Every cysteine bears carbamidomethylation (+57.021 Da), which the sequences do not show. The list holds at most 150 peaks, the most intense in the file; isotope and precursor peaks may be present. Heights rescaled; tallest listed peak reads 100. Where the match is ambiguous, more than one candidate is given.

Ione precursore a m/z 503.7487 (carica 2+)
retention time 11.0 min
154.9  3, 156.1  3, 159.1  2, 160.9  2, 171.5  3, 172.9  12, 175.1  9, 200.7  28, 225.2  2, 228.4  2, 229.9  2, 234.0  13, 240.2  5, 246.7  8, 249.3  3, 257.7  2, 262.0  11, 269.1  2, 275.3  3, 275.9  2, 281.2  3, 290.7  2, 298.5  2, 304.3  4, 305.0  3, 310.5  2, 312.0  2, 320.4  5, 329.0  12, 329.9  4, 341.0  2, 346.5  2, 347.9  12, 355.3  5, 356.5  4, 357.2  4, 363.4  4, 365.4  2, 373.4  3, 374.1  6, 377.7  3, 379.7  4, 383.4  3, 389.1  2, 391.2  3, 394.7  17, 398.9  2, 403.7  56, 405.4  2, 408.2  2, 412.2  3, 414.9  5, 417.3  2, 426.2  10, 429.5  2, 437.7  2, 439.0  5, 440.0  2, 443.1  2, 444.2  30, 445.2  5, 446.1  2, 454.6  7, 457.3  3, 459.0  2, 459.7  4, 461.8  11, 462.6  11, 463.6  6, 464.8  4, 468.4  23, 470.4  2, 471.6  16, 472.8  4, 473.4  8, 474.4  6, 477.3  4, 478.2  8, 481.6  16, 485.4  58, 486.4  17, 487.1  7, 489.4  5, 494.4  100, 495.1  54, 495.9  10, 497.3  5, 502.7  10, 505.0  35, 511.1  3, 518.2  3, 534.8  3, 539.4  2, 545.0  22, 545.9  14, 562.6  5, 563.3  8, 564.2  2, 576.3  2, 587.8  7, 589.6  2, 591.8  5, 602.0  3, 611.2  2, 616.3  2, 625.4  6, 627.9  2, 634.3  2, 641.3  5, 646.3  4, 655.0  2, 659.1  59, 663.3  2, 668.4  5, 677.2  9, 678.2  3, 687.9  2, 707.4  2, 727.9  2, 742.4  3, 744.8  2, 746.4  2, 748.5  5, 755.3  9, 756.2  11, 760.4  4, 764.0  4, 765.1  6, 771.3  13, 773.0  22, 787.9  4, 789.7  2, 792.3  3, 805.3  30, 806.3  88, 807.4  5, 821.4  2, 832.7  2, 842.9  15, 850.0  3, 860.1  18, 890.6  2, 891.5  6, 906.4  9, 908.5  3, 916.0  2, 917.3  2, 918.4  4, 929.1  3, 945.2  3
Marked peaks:
234.0	y(2)
444.2	y(4)
659.1	y(6)
806.3	y(7)
403.7	y(7)++
200.7	b(2)
347.9	b(3)
461.8	b(4)
773.0	b(7)
860.1	b(8)
329.0	y(3)-H2O
755.3	b(7)-H2O
756.2	b(7)-NH3
172.9	a(2)
545.0	y(5) or b(5)-H2O
494.4	precursor-H2O++
445.2	y(4) 13C
807.4	y(7) 13C
Rank 1: AEM[Oxidation]NTPLSK (0.99)
Chemical formula: C41H71N11O16S
Calculated mass: 1005.4801 Da
Precursor mass error: +2.7 ppm
Bond coverage: 6 of 8
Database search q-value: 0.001
Source protein: Valine--tRNA ligase (valS, A0A2T5IR62)
Protein positions: 741-749
Measured neutral mass: 1005.483 Da
Stretches of unproven order: A1-E2, P6-L7

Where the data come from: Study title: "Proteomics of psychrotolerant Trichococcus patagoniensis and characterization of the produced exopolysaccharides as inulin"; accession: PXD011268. The analysed material came from Trichococcus patagoniensis. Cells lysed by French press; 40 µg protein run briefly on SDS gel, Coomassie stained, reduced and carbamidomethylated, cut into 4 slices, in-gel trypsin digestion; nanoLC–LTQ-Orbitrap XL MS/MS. Protease used: trypsin. Fragmentation: CID. Low-resolution MS/MS; allow 0.5 m/z on fragment masses.